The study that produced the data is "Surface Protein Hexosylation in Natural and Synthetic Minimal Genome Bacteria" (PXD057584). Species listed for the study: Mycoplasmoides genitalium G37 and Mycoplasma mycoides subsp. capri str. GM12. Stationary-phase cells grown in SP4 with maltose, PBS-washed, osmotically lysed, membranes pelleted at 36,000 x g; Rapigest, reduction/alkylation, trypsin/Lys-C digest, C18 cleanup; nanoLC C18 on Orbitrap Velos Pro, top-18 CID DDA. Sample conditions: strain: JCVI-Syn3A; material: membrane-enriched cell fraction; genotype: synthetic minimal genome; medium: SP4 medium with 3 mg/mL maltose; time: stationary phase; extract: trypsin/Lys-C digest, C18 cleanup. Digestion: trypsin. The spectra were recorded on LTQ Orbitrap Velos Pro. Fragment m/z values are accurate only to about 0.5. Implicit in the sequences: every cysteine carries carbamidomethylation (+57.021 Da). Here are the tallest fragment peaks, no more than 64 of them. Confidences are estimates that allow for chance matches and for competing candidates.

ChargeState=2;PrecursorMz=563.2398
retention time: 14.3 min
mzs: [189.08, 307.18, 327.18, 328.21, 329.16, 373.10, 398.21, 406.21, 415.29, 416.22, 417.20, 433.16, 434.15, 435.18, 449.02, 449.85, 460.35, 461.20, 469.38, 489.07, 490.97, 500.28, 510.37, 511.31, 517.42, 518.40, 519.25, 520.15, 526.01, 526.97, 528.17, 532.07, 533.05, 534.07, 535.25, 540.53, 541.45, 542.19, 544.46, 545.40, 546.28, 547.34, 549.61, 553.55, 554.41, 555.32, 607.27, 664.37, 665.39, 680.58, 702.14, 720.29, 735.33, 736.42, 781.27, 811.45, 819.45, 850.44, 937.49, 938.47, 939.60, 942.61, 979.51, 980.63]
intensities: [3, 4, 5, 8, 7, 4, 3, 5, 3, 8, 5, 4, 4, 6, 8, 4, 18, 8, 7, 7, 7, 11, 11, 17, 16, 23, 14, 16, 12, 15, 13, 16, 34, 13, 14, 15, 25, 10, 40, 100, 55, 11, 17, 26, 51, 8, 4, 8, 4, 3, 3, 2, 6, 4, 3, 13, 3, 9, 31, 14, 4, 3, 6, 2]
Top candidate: TSSDAEEVCK (confidence 99%)
Modifications: only the fixed ones | Chemical formula: C43H72N12O21S | Monoisotopic mass: 1124.4656 Da | Precursor mass error: -0.5 ppm | Explained intensity: 23% | Cleavages seen: 8 of 9 | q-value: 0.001 | Precursor neutral mass: 1124.465 Da | Cleavage: one end was not made by the enzyme | Order taken from the database: T1-S2
Identified fragments:
y2 +CK	307.18
y3 +V	406.21
y4 +E	535.25
y5 +E	664.37
y6 +A	735.33
y7 +D	850.44
y8 +S	937.49
y8^2	469.38
b2 +TS	189.08
b7	720.29
b8 +V	819.45
b9 +C	979.51
y8-H2O^2	460.35
b4-H2O	373.10
b7-H2O	702.14
prec-H2O^2	554.41
y5 M+1	665.39
y8 M+1	938.47
b9 M+1	980.63